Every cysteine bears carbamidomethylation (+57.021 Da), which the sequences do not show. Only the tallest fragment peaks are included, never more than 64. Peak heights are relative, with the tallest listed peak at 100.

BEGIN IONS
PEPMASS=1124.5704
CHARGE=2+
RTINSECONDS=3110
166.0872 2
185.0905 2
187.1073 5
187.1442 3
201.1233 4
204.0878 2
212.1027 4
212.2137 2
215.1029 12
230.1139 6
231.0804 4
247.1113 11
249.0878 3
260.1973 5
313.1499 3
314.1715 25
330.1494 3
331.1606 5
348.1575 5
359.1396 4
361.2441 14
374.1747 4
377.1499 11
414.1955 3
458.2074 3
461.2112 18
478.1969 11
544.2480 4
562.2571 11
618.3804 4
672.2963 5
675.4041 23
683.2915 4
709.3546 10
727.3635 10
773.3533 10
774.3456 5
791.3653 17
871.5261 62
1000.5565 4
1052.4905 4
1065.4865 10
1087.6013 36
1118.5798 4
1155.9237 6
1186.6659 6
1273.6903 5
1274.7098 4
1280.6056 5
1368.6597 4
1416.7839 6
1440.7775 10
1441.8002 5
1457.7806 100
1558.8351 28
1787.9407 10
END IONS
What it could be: {"DVVM[+15.9949]TQTP[+15.9949]ASVSEPVGGTVTIK": "likely"}
Precursor neutral mass: 2247.126 Da
Ions assigned:
1457.78  y15
871.53  y9
1087.60  y11
1558.84  y16
314.17  b3
675.40  y7
461.21  b4
791.37  b7
361.24  y3
215.10  b2
377.15  M[+15.9949]TQ internal
247.11  VM[+15.9949] internal
562.26  b5
478.20  M[+15.9949]TQT internal
727.36  b7-64
773.35  b7-18
1440.78  y15-17
1787.94  y18
1186.67  y12
230.11  TQ internal
348.16  VM[+15.9949]T internal
774.35  b7-17
331.16  TQT internal
672.30  b6-18
187.11  a2
1273.69  y13
260.20  y2
1000.56  y10
544.25  b5-18
618.38  y6
201.12  TV internal
359.14  M[+15.9949]TQ-18 internal
212.10  TQ-18 internal
313.15  TQT-18 internal
330.15  VM[+15.9949]T-18 internal
414.20  QTP[+15.9949]A internal
185.09  P[+15.9949]A internal

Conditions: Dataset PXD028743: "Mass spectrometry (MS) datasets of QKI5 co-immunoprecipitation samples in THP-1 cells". The specimen is from Homo sapiens. Enzyme: trypsin. Tandem mass spectra were obtained on Q Exactive by means of HCD fragmentation.